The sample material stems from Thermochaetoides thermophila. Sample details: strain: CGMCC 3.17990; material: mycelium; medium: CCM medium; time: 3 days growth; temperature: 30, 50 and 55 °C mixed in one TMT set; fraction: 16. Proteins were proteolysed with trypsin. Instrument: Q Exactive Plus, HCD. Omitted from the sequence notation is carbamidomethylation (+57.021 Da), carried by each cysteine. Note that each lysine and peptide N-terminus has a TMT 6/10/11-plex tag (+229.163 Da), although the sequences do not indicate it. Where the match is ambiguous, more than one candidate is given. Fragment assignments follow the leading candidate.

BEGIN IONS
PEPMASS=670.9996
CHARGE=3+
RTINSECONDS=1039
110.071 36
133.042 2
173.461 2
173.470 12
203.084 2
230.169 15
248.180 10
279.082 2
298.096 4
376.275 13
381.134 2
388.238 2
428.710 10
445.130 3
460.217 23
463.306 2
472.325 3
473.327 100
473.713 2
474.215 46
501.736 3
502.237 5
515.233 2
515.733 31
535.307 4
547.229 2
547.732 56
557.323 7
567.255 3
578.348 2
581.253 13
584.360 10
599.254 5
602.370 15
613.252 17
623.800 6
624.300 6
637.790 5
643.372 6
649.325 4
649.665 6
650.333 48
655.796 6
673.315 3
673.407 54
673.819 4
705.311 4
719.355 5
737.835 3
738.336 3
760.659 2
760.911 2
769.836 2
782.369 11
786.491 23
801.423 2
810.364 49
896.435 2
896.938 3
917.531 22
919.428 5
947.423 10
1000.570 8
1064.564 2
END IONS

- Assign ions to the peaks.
  473.327 (y2), 547.732 (b7^2), 673.407 (y4), 810.364 (b5), 650.333 (b4), 474.215 (b6^2), 110.071 (Imm-H), 786.491 (y5), 917.531 (y6), 613.252 (b8^2), 602.370 (y3), 230.169 (cleaved tag), 376.275 (y1), 782.369 (a5), 947.423 (b6), 584.360 (y3-H2O), 1000.570 (y7-CH4SO), 649.665 (parent-CH4SO^3), 919.428 (a6), 298.096 (int. CH), 705.311 (b10^2), 535.307 (b3), 445.130 (int. CHM[Oxidation]), 388.238 (b2), 1064.564 (y7), 133.042 (Imm-C(cam)), 279.082 (int. M[Oxidation]M), 769.836 (b11^2)

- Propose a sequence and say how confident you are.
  {"GTFDCHM[Oxidation]MIAEPK": 0.99}